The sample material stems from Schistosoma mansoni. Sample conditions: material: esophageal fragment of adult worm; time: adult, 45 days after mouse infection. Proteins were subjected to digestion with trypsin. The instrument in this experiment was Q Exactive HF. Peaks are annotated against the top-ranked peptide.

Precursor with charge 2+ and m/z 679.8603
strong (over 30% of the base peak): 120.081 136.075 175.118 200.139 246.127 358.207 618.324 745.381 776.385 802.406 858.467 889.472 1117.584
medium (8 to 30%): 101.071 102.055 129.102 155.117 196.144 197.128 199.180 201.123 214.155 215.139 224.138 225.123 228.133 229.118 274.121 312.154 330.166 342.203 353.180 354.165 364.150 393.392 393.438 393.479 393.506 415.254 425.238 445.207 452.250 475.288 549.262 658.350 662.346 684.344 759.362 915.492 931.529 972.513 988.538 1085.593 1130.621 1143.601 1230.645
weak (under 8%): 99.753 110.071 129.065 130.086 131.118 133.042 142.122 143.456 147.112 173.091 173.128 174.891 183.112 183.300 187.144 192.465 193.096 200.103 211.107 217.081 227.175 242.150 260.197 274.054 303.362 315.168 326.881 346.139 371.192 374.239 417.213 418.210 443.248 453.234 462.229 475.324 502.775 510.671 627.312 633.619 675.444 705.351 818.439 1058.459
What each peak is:
* 175.118 = y1
* 462.229 = y4
* 549.262 = y5
* 662.346 = y6
* 776.385 = y7
* 889.472 = y8
* 988.538 = y9
* 1117.584 = y10
* 242.150 = b2
* 371.192 = b3
* 445.207 = y4-NH3
* 759.362 = y7-NH3
* 224.138 = b2-H2O
* 225.123 = b2-NH3
* 353.180 = b3-H2O
* 354.165 = b3-NH3
* 452.250 = b4-H2O
* 453.234 = b4-NH3
* 101.071 = a1
* 214.155 = a2
* 315.168 = internal-NLS
* 342.203 = internal-LEV
* 102.055 = immonium E
Proposed sequence: QLEVLNLSGTER
Posterior probability: 90%
Modifications: none; Chemical formula: C57H99N17O21; Precursor error: -10.4 ppm; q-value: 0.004; From protein: Putative flightless-I (A0A3Q0KS46); Taxon: Schistosoma mansoni; Observed mass: 1357.706 Da; Order not shown by the fragments: Q1-L2, G9-E11